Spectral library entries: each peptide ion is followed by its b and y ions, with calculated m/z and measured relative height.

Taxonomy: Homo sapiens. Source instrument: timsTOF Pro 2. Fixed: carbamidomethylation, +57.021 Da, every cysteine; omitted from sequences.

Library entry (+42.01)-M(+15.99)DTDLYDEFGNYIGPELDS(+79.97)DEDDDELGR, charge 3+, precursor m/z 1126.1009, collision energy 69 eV
-----
190.053 | 30% b1
232.140 | 41% y2
305.080 | 25% b2
345.224 | 69% y3
406.128 | 31% b3
474.267 | 34% y4
521.155 | 100% b4
589.294 | 22% y5
634.239 | 63% b5
704.321 | 44% y6
729.767 | 24% y12++
797.302 | 27% b6
819.348 | 29% y7
842.815 | 60% y14++
871.325 | 78% y15++
912.329 | 14% b7
927.867 | 47% y16++
948.391 | 38% y8
1041.372 | 18% b8
1063.417 | 24% y9
1066.421 | 50% y18++
1094.931 | 18% y19++
1188.440 | 10% b9
1230.416 | 31% y10
1345.443 | 5% y11
1359.505 | 13% b11
1372.032 | 17% y23++
1428.574 | 21% y24++
1458.527 | 33% y12
1522.568 | 21% b12
1635.652 | 11% b13
1684.622 | 14% y14
1741.644 | 36% y15
-----

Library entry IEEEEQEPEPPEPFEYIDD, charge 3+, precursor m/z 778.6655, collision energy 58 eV
-----
243.134 | 100% b2
249.072 | 88% y2
362.156 | 60% y3
372.177 | 52% b3
501.219 | 75% b4
525.219 | 44% y4
630.262 | 28% b5
758.320 | 44% b6
887.363 | 88% b7
898.383 | 51% y7
984.416 | 27% b8
1113.458 | 52% b9
1124.478 | 49% y9
1221.531 | 42% y10
1436.606 | 52% b12
1447.626 | 25% y12
1809.770 | 23% b15
-----

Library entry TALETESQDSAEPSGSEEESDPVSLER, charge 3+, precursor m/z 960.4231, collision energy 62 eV
-----
286.176 | 52% b3
350.703 | 67% y6++
415.219 | 59% b4
417.246 | 66% y3
504.278 | 58% y4
603.346 | 27% y5
645.296 | 26% y11++
645.309 | 8% b6
700.399 | 100% y6
732.341 | 98% b7
809.366 | 79% y15++
815.426 | 61% y7
860.400 | 50% b8
902.458 | 28% y8
975.427 | 30% b9
1010.435 | 61% y19++
1031.500 | 32% y9
1062.459 | 39% b10
1074.464 | 30% y20++
1160.543 | 17% y10
1262.538 | 16% b12
1289.586 | 25% y11
1590.677 | 19% b16
1617.724 | 35% y15
-----

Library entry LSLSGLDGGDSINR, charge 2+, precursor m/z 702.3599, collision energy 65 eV
-----
201.123 | 100% b2
402.246 | 100% y3
489.278 | 11% y4
604.305 | 67% y5
661.326 | 53% y6
718.348 | 72% y7
800.415 | 32% b9
833.375 | 78% y8
946.459 | 28% y9
1003.480 | 66% y10
1090.512 | 29% y11
1203.596 | 58% y12
1290.628 | 70% y13
-----

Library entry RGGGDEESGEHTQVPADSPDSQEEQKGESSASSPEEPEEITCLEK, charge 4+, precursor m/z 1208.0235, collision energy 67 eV
-----
276.155 | 14% y2
328.173 | 7% b4
389.239 | 13% y3
443.200 | 23% b5
511.247 | 3% y8++
549.270 | 17% y4
556.224 | 34% b11++
559.774 | 7% y9++
572.242 | 5% b6
606.747 | 33% b12++
650.318 | 27% y5
670.777 | 100% b13++
701.285 | 15% b7
720.311 | 78% b14++
737.343 | 15% y12++
763.402 | 12% y6
768.837 | 11% b15++
788.317 | 16% b8
804.356 | 9% b16++
824.375 | 9% y14++
845.338 | 7% b9
861.869 | 33% b17++
892.444 | 16% y7
905.385 | 19% b18++
953.912 | 10% b19++
974.381 | 23% b10
1011.425 | 10% b20++
1011.446 | 3% y18++
1021.487 | 8% y8
1039.957 | 8% y19++
1054.941 | 9% b21++
1104.005 | 11% y20++
1111.440 | 14% b11
1118.540 | 20% y9
1118.970 | 8% b22++
1168.034 | 6% y21++
1212.488 | 8% b12
1232.555 | 1% y22++
1247.582 | 14% y10
1248.013 | 7% b24++
1340.546 | 9% b13
1376.090 | 8% b26++
1376.625 | 9% y11
1404.601 | 8% b27++
1404.622 | 5% y25++
1439.615 | 7% b14
1469.122 | 6% b28++
1473.678 | 14% y12
1510.662 | 7% y27++
1512.638 | 9% b29++
1554.178 | 8% y28++
1556.154 | 7% b30++
1560.710 | 9% y13
1591.672 | 8% b31++
1611.691 | 6% y29++
1635.188 | 3% b32++
1647.742 | 16% y14
1678.704 | 7% b33++
1695.736 | 2% y31++
1722.731 | 6% b17
1745.270 | 9% y32++
1791.752 | 9% b35++
1805.811 | 4% y16
1856.273 | 5% b36++
1859.823 | 1% y34++
1892.843 | 2% y17
1904.800 | 5% b37++
-----